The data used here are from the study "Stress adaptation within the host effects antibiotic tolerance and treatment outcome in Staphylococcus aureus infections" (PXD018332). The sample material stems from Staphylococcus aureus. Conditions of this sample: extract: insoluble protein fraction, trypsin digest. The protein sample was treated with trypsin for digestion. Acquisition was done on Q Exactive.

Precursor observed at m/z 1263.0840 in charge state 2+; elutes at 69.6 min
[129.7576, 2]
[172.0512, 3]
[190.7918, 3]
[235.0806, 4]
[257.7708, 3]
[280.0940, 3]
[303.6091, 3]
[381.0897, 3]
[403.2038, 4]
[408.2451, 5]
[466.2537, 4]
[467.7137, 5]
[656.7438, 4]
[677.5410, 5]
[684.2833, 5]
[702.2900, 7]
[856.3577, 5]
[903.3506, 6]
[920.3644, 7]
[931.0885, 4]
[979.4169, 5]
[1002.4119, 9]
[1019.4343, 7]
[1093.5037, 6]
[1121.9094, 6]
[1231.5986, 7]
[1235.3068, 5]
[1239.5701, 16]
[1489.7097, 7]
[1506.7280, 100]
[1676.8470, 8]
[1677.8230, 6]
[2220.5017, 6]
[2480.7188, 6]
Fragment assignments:
  403.2038 y4+
  684.2833 b6-H2O+
  702.2900 b6+
  920.3644 b8+
  979.4169 y9+
  1002.4119 b9-NH3+
  1019.4343 b9+
  1239.5701 y11+
  1489.7097 y14-NH3+
  1506.7280 y14+
  1676.8470 y16+
Likeliest peptide: EESENIM(ox)AVPAVFLNGEEFGNGR
Probability: 0.90
Mods: oxidation on M7
Chemical formula: C108H165N29O39S
Theoretical neutral mass: 2524.1540 Da
Intensity explained: 62%
Cleavages seen: 7 of 22
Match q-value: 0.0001
Species: Staphylococcus aureus